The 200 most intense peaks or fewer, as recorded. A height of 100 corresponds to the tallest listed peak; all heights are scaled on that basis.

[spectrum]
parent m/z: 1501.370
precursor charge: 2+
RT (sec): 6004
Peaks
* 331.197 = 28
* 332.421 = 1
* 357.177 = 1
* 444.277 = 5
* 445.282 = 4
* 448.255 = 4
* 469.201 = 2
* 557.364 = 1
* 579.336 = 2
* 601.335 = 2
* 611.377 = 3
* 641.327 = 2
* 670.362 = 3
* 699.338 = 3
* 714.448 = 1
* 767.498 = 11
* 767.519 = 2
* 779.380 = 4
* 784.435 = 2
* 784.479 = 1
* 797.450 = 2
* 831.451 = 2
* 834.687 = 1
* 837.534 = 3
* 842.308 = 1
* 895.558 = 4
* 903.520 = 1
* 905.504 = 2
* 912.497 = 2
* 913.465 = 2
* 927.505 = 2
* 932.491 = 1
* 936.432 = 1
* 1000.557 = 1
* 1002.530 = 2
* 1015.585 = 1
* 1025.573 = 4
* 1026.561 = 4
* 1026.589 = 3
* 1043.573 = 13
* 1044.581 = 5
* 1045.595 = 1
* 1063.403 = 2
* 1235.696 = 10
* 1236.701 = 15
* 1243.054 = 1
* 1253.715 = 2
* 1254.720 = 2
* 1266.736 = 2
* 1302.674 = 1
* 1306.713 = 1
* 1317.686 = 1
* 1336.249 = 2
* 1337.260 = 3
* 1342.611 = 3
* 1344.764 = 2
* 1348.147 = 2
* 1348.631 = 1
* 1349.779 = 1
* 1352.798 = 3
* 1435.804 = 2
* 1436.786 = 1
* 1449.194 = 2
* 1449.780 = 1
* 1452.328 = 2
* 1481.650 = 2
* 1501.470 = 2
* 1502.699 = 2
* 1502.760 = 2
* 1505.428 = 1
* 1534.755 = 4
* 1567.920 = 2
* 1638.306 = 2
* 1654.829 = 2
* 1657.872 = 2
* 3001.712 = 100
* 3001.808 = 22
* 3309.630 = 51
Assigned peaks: 331.20 is y3 | 444.28 is y4 | 557.36 is y5 | 767.50 is y7 | 895.56 is y8 | 1235.70 is y11 | 1435.80 is y13 | 601.34 is b5 | 1043.57 is b9 | 1253.72 is b11 | 913.47 is b8-NH3 | 1025.57 is b9-H2O | 1026.56 is b9-NH3 | 1236.70 is b11-NH3 | 1015.59 is a9 | 3001.71 is precursor | 357.18 is internal-QLD | 469.20 is internal-PENQ | 611.38 is internal-PLTLVS | 1044.58 is b9 isotope | 1254.72 is b11 isotope
Possible peptides:
- VIM[Oxidation]LQLDTLPLTLVSLPENQPLLIPSK 0.90
PTMs: oxidation on M3 | Molecular formula: C138H237N31O40S | Calculated monoisotopic mass: 3000.7185 Da | Share of listed intensity explained: 55% | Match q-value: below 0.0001 | Protein match: Granulin a (grna, A0A8C9Y2V5) | Residues: 630-656 | Stretches of unproven order: V1-Q5, L6-L9, P10-L11, T12-V14, S15-L16, P17-N19, P21-L22, P25-K27

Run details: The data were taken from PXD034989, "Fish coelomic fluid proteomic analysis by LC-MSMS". The protease used was trypsin. The peptides were measured on timsTOF Pro.